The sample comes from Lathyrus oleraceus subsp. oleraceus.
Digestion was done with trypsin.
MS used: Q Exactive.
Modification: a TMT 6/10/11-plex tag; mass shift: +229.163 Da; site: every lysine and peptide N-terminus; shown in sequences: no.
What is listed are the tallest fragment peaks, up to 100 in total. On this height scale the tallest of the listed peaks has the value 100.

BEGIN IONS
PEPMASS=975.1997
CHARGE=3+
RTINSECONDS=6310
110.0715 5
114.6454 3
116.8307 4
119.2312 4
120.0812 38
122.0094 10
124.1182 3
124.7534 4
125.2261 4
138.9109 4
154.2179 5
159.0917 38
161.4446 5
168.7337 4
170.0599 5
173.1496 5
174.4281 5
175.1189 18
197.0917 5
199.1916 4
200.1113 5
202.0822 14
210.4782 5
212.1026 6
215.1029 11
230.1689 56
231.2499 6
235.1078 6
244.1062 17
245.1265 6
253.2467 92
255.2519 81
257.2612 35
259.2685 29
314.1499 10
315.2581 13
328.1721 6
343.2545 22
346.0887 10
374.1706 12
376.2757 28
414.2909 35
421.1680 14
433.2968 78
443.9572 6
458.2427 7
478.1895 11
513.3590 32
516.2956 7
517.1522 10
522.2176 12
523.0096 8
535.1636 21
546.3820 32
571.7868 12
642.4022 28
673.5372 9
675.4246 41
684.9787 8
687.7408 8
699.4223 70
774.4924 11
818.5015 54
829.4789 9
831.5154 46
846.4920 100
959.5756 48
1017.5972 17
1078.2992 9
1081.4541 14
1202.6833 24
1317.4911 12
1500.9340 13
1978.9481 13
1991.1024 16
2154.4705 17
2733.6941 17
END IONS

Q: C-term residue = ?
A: Lysine, i.e. K.

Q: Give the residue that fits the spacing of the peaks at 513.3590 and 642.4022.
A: The observed gap, 129.0432, agrees with the residue mass of glutamate (E), 129.0426.

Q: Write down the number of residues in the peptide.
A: Peptide length = 22 residues.

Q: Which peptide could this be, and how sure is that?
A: IAVEGFIWGINSFDQWGVELGK (very high, 99%)

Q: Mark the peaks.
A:
  376.2757 y1+ +K
  433.2968 y2+ +G
  546.3820 y3+ +L
  675.4246 y4+ +E
  774.4924 y5+ +V
  831.5154 y6+ +G
  1017.5972 y7+ +W
  343.2545 b1+ +I
  414.2909 b2+ +A
  513.3590 b3+ +V
  642.4022 b4+ +E
  699.4223 b5+ +G
  846.4920 b6+ +F
  959.5756 b7+ +I
  1202.6833 b9+ +WG
  315.2581 a1+
  818.5015 a6+
  202.0822 NS internal
  235.1078 SF internal
  244.1062 WG internal
  478.1895 SFDQ internal
  120.0812 imm F
  159.0917 imm W
  230.1689 intact tag

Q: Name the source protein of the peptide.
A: Glucose-6-phosphate isomerase (KIW84_011990, A0A9D5BGD5, Pisum sativum), residues 505 to 526.